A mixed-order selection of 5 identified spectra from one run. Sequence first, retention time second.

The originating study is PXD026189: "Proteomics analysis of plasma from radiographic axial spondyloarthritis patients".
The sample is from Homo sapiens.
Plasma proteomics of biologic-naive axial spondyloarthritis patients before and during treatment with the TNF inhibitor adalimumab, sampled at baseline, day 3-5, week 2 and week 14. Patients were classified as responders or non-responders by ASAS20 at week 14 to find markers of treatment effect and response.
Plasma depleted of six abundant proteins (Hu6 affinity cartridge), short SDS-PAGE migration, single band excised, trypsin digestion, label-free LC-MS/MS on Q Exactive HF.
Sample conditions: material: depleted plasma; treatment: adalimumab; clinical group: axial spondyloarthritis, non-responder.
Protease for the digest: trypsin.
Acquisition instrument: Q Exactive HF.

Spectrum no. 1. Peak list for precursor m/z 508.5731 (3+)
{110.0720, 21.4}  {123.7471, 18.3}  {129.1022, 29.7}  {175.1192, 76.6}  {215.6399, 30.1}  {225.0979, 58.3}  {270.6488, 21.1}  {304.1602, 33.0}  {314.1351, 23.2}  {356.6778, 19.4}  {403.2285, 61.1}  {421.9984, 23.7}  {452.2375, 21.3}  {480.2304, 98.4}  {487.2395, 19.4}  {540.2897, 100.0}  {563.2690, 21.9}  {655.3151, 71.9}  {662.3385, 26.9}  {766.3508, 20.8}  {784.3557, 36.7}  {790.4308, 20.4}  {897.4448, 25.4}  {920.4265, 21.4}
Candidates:
1. ERGHM[Oxidation]LEN[Deamidated]HVER: 99%
Identified fragments: [(540.29, "y_4"), (480.23, "b_4"), (175.12, "y_1"), (655.32, "y_5"), (403.23, "y_3"), (784.36, "y_6"), (304.16, "y_2"), (897.44, "y_7"), (314.14, "b_5^2"), (563.27, "b_5-64"), (110.07, "Imm-H"), (920.43, "b_8-64"), (452.24, "a_4"), (270.65, "y_4^2"), (766.35, "y_6-18"), (487.24, "prec-64^3")]
RT: 9.7 min

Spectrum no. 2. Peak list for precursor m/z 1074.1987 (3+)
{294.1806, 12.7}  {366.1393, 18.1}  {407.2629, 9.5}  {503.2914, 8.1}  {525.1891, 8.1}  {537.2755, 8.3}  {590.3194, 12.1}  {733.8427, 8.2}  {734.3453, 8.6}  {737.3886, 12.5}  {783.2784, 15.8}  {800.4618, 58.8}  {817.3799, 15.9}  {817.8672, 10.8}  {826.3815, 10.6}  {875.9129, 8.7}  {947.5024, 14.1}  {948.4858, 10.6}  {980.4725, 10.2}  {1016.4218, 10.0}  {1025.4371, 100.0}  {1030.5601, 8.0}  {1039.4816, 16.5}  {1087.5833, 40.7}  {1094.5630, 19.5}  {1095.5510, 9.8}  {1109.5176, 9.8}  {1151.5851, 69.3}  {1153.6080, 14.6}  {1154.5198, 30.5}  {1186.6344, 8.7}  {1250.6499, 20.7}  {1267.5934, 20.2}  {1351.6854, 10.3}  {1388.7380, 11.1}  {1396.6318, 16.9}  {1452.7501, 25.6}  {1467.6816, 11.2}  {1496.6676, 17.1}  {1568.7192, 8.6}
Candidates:
1. HQGTITVNEEGTQ[Deamidated]ATTVTTVGFM[Oxidation]PLSTQVR: 98%
Identified fragments: [(1151.59, "y_10"), (800.46, "y_7"), (1087.58, "y_10-64"), (1452.75, "y_13"), (1250.65, "y_11"), (1267.59, "b_12"), (1094.56, "y_9"), (1396.63, "b_13"), (947.50, "y_8"), (737.39, "b_7"), (590.32, "y_5"), (1467.68, "b_14"), (826.38, "b_16-18^2"), (1351.69, "y_12"), (980.47, "b_9"), (1109.52, "b_10"), (875.91, "b_17-18^2"), (1568.72, "b_15"), (734.35, "b_14^2"), (537.28, "b_5"), (503.29, "y_4"), (1030.56, "y_9-64")]
RT: 65.6 min

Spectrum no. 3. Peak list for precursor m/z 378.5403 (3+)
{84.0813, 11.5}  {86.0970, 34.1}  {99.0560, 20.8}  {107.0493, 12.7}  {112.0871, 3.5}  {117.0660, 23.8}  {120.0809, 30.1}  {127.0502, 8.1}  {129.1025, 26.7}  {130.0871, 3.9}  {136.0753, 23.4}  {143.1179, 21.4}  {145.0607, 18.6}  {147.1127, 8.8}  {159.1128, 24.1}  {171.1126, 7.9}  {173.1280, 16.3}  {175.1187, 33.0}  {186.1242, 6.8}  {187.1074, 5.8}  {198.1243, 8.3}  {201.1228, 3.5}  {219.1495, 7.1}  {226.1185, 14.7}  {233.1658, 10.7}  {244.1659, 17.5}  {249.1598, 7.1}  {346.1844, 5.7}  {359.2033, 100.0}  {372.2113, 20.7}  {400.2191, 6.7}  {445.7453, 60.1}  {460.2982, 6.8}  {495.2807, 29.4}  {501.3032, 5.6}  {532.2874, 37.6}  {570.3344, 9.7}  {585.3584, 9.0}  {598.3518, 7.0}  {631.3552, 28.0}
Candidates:
1. GSVFLRN[Deamidated]PSR: 98%
Identified fragments: [(359.20, "y_3"), (445.75, "y_7^2"), (532.29, "int FLRN[Deamidated]"), (86.10, "Imm-L/I"), (175.12, "y_1"), (120.08, "Imm-F"), (495.28, "y_8^2"), (159.11, "int SV-28"), (117.07, "a_2"), (372.21, "y_6^2"), (145.06, "b_2"), (226.12, "b_3-18"), (127.05, "b_2-18"), (187.11, "int SV"), (112.09, "Imm-R-17")]
RT: 28.7 min

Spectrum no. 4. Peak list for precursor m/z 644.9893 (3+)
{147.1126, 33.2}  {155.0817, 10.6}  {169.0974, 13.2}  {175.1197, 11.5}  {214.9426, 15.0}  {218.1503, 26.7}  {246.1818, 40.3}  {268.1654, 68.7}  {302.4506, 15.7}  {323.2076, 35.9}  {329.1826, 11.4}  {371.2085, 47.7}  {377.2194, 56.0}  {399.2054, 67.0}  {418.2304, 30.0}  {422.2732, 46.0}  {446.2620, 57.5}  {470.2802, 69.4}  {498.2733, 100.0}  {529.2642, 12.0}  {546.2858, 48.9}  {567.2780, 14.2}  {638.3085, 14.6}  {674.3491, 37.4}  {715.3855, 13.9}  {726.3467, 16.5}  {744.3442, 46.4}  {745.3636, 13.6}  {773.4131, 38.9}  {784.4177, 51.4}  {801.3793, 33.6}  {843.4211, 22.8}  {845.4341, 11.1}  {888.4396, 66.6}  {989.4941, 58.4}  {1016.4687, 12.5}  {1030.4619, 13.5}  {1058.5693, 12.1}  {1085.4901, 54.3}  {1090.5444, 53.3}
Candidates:
1. EGKQ[Deamidated]VGSGVTTDQVQAEAK: 90%
Identified fragments: [(888.44, "y_8"), (989.49, "y_9"), (1090.54, "y_10"), (546.29, "y_5"), (744.34, "b_8"), (773.41, "y_7"), (801.38, "y_16-17^2"), (147.11, "y_1"), (418.23, "y_4"), (218.15, "y_2"), (843.42, "b_9"), (726.35, "b_8-18"), (745.36, "y_15^2"), (529.26, "y_5-17"), (329.18, "y_3-18")]
RT: 24.1 min

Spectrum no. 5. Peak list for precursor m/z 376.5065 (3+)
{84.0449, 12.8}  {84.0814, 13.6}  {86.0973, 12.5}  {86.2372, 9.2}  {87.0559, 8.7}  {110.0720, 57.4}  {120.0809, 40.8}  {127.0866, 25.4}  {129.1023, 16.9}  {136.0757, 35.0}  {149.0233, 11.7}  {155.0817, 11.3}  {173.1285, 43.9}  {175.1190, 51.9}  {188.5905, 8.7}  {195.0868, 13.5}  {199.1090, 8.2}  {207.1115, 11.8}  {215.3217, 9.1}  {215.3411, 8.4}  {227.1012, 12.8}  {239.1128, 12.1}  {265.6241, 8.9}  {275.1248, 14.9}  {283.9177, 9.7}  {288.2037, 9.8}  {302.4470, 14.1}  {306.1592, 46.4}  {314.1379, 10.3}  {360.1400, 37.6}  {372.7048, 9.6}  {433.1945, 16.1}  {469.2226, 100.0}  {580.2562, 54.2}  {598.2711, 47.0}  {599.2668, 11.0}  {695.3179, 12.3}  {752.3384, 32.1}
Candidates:
1. THHGPEYMR: 99%
Identified fragments: [(469.22, "y_3"), (110.07, "Imm-H"), (580.26, "y_4-18"), (175.12, "y_1"), (598.27, "y_4"), (306.16, "y_2"), (136.08, "Imm-Y"), (752.34, "y_6"), (127.09, "int GP-28"), (433.19, "b_4"), (275.12, "int HH"), (195.09, "int HG"), (227.10, "int PE"), (84.04, "Imm-E-18"), (695.32, "y_5"), (239.11, "b_2"), (155.08, "int GP"), (265.62, "b_5^2"), (188.59, "b_3^2"), (199.11, "int PE-28")]
RT: 9.0 min